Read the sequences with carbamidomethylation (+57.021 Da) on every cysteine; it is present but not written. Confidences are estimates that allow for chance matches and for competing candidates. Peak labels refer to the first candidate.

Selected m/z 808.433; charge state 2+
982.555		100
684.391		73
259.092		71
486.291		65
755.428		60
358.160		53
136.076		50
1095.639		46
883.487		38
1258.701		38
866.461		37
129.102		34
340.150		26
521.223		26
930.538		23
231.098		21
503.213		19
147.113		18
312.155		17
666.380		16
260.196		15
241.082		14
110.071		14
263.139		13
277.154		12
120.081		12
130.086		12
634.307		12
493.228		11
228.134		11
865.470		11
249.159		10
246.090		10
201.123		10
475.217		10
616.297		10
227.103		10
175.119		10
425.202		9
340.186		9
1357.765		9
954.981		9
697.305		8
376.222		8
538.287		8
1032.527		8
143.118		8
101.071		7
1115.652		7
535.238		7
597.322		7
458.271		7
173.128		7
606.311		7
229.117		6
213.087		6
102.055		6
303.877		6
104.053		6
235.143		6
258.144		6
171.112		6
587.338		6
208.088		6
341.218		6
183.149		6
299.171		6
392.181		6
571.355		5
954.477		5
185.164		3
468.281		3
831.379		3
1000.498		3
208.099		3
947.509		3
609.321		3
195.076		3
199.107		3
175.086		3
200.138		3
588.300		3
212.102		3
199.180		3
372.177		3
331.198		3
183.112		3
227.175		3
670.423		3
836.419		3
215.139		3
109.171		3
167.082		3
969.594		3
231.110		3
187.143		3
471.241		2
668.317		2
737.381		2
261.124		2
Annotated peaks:
y1: 147.113
y2: 260.196
y4: 486.291
y5: 587.338
y6: 684.391
y7: 755.428
y8: 883.487
y9: 982.555
y10: 1095.639
y11: 1258.701
y12: 1357.765
b2: 259.092
b3: 358.160
b4: 521.223
b5: 634.307
y1-H2O: 129.102
y1-NH3: 130.086
y4-H2O: 468.281
y6-H2O: 666.380
y8-H2O: 865.470
y8-NH3: 866.461
b2-H2O: 241.082
b3-H2O: 340.150
b4-H2O: 503.213
b5-H2O: 616.297
a1: 102.055
a2: 231.098
a4: 493.228
a5: 606.311
PT-CO internal: 171.112
PT internal: 199.107
VQ-CO internal: 200.138
EV-CO internal: 201.123
PE internal: 227.103
VQ internal: 228.134
EV internal: 229.117
VY-CO internal: 235.143
YI-CO internal: 249.159
VY internal: 263.139
YI internal: 277.154
VQA internal: 299.171
PEI internal: 340.186
IVQ internal: 341.218
VYI internal: 376.222
EVY internal: 392.181
PTPE internal: 425.202
PTPEI internal: 538.287
Q immonium: 101.071
Y immonium: 136.076
Sequence: EEVYIVQAPTPEIK
Estimated probability: 99%
Alternatives: none in contention
PTMs: none
Chemical formula: C74H118N16O24
Bond coverage: 11 of 13
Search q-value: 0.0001
From protein: Guanine nucleotide exchange factor DBS (MCF2L, O15068)
Location: 920-933
Observed mass: 1614.851 Da
Order not shown by the fragments: P11-E12

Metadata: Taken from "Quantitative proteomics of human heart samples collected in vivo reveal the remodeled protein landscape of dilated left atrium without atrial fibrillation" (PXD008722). Taxonomy: Homo sapiens. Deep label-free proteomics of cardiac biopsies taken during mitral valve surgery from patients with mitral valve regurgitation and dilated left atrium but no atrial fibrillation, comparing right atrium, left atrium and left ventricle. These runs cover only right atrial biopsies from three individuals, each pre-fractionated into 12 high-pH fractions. Sample details: material: right atrium biopsy; clinical group: mitral valve regurgitation; fraction: 3. Digestion enzyme: trypsin. Instrument: Q Exactive (fragmentation by HCD).